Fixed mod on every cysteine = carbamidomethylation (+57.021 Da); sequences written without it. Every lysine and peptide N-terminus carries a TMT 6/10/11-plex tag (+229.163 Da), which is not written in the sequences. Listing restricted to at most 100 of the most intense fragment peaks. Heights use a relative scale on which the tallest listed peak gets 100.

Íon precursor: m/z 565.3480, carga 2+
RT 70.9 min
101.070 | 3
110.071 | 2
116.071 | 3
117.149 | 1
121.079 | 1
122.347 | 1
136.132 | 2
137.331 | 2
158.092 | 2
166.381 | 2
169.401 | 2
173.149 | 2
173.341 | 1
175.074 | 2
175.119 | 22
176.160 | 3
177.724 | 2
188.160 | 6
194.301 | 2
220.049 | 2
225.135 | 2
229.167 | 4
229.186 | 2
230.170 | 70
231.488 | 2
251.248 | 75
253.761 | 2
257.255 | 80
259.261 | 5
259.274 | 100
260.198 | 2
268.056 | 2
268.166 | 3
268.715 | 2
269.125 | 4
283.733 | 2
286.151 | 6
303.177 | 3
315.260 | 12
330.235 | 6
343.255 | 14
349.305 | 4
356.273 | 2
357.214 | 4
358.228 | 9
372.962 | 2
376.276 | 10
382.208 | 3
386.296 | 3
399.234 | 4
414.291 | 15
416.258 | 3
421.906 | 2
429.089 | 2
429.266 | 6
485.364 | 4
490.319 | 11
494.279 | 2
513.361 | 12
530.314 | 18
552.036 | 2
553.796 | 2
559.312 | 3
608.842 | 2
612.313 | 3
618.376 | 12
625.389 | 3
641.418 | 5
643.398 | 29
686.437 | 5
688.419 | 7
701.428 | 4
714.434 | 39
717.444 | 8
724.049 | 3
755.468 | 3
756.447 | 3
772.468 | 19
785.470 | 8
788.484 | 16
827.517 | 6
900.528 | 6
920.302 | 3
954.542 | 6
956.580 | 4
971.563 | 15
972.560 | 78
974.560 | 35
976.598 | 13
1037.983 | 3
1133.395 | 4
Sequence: QATIALQR 70%; or QATLALQR 30%
Observed mass: 1128.681 Da
Assignments under the best match:
175.119: y1+
303.177: y2+
416.258: y3+
701.428: y6+
772.468: y7+
358.228: b1+
429.266: b2+
530.314: b3+
643.398: b4+
714.434: b5+
827.517: b6+
158.092: y1-NH3+
286.151: y2-NH3+
399.234: y3-NH3+
625.389: b4-H2O+
330.235: a1+
686.437: a5+
101.070: immonium Q
230.170: tag ion

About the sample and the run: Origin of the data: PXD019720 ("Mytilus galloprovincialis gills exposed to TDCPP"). organism=Mytilus galloprovincialis. Experimental condition: run type: fraction series; material: gills; mixed conditions: control, solvent control (acetone) and TDCPP 10 µg/L at 7 and 28 days; extract: high pH reversed-phase peptide fraction; fraction: fraction 6. Proteolysis: trypsin. What were the spectra measured on? LTQ Orbitrap Elite.